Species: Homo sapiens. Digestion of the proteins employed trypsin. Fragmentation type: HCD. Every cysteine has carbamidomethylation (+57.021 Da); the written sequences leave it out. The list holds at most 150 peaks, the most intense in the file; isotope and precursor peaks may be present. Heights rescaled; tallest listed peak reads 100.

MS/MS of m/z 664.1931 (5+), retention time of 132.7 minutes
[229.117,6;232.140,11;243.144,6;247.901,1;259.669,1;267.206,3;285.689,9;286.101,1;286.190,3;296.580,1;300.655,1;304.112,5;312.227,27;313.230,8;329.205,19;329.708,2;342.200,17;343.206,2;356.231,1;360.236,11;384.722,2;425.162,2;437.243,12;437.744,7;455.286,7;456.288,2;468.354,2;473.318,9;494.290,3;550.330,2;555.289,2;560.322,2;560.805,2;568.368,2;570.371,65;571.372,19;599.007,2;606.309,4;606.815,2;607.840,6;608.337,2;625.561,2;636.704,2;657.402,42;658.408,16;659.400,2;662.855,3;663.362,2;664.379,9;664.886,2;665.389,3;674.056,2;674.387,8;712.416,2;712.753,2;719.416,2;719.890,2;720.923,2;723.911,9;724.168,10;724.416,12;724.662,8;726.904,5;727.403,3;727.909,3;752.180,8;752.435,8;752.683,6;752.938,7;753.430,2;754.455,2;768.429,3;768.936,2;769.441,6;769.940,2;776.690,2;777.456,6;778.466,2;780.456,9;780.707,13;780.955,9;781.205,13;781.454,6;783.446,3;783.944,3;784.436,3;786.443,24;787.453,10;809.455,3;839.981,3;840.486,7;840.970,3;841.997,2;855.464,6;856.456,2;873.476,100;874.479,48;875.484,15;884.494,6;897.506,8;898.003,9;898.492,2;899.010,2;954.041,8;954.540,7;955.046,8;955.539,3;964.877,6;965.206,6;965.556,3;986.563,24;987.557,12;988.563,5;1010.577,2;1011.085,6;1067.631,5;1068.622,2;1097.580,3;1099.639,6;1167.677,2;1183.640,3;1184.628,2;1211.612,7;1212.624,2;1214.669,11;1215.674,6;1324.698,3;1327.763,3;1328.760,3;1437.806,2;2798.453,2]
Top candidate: VVLIGGKPDRVVECIKIILDLISESPIKGR - 0.99
Molecular formula: C149H262N40O42S; Calculated mass: 3315.9316 Da; Error: -0.7 ppm; Backbone bonds with an ion: 15 of 29; Protein: Heterogeneous nuclear ribonucleoprotein K (HNRNPK, P61978); Precursor neutral mass: 3315.929 Da; Residues the ladder does not order: V1-L3, G5-K16, G29-R30
Labelled peaks:
* 232.140 = y_2
* 360.236 = y_3
* 473.318 = y_4
* 570.371 = y_5
* 285.689 = y_5++
* 657.402 = y_6
* 329.205 = y_6++
* 786.443 = y_7
* 873.476 = y_8
* 437.243 = y_8++
* 986.563 = y_9
* 1099.639 = y_10
* 550.330 = y_10++
* 1214.669 = y_11
* 607.840 = y_11++
* 1327.763 = y_12
* 720.923 = y_13++
* 777.456 = y_14++
* 964.877 = y_26+++
* 312.227 = b_3
* 768.429 = y_7-H2O
* 384.722 = y_7-H2O++
* 855.464 = y_8-H2O
* 856.456 = y_8-NH3
* 712.416 = y_13-NH3++
* 1437.806 = y_26-H2O++
* 809.455 = b_15-H2O++
* 229.117 = internal VE
* 243.144 = internal GGK
* 286.101 = internal SES-H2O
* 304.112 = internal SES
* 342.200 = internal ILD
* 356.231 = internal IGGK
* 455.286 = internal IILD
* 468.354 = internal IKII
* 286.190 = y_5++ isotope
* 313.230 = b_3 isotope
* 329.708 = y_6++ isotope
* 343.206 = internal ILD isotope
* 437.744 = y_8++ isotope
* 456.288 = internal IILD isotope
* 571.372 = y_5 isotope
* 608.337 = y_11++ isotope
* 658.408 = y_6 isotope
* 787.453 = y_7 isotope
* 874.479 = y_8 isotope
* 875.484 = y_8 2nd isotope
* 965.206 = y_26+++ isotope
* 1215.674 = y_11 isotope
* 1328.760 = y_12 isotope